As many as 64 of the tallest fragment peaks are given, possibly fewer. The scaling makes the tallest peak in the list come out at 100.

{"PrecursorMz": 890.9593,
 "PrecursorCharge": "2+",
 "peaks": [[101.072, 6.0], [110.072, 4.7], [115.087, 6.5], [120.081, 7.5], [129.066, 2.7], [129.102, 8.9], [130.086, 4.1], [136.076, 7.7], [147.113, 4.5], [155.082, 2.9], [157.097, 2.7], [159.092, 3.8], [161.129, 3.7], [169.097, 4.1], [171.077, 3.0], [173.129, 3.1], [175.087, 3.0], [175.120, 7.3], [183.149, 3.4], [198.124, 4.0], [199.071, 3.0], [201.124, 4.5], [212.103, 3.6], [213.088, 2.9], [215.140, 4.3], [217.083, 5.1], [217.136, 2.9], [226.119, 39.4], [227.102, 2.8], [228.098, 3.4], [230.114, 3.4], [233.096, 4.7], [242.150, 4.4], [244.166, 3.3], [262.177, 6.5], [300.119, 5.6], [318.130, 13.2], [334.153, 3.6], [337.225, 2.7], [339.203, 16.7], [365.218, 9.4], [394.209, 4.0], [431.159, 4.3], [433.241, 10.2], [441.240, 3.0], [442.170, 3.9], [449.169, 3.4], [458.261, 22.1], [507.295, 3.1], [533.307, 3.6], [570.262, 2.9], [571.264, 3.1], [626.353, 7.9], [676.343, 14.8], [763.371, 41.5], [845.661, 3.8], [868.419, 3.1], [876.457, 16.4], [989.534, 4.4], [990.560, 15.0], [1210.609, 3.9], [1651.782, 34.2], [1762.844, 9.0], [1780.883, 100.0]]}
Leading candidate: TDTMIQTPGPLPAPQLT 90%
Modifications: none; Molecular formula: C78H129N19O26S; Explained intensity: 17%; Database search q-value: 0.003; Cleavage: one end was not made by the enzyme
Fragment annotation: {"imm(Q)": 101.07, "b2-H2O": 199.07, "y2-H2O": 215.14, "b2": 217.08, "b3-H2O": 300.12, "b3": 318.13, "b4-H2O": 431.16, "y4-NH3": 441.24, "b4": 449.17, "y4": 458.26, "y6": 626.35, "y10": 990.56}

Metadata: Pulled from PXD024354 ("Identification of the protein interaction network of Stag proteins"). Organism: Homo sapiens. Sample details: strain: HCT116 RAD21-mAID-mClover OsTIR1; material: chromatin-bound protein immunoprecipitate. Proteolytic enzyme: trypsin. What were the spectra measured on? Q Exactive. Processing: isotope clusters collapsed and converted to charge 1; other peaks left as measured.